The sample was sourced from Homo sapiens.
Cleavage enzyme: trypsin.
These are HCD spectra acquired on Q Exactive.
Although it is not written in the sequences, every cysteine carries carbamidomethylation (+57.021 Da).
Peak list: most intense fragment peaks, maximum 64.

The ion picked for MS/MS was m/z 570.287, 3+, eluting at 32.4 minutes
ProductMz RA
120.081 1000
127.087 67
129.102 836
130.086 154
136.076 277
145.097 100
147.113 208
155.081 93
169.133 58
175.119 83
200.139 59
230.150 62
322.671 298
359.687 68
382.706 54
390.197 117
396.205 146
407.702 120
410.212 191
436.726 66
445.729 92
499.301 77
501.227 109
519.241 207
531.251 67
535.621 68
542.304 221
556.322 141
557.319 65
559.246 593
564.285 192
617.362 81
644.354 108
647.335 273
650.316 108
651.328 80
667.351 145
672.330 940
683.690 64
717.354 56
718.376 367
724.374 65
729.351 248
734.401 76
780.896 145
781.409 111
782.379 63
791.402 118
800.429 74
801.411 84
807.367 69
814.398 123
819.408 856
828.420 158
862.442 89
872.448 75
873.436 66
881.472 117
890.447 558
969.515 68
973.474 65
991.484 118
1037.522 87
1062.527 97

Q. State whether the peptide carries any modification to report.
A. Negative.

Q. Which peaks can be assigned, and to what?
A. 120.081 = imm. F; 129.102 = y1-H2O; 130.086 = y1-NH3; 147.113 = y1; 200.139 = internal AK; 359.687 = y6^2+; 390.197 = y3; 410.212 = y7^2+; 436.726 = y8-H2O^2+; 445.729 = b8^2+; 501.227 = y4-H2O; 519.241 = y4; 531.251 = a5; 559.246 = b5; 564.285 = precursor-H2O^3+; 647.335 = y5; 651.328 = b12-H2O^2+; 672.330 = b6; 717.354 = b13^2+; 718.376 = y6; 791.402 = a7; 801.411 = y7-H2O; 819.408 = b7; 862.442 = a8; 872.448 = y8-H2O; 873.436 = y8-NH3; 890.447 = b8; 973.474 = b9-H2O; 991.484 = b9; 1037.522 = y9; 1062.527 = b10

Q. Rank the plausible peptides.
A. ASRDEIFATAKENEK
Probability correct: 99%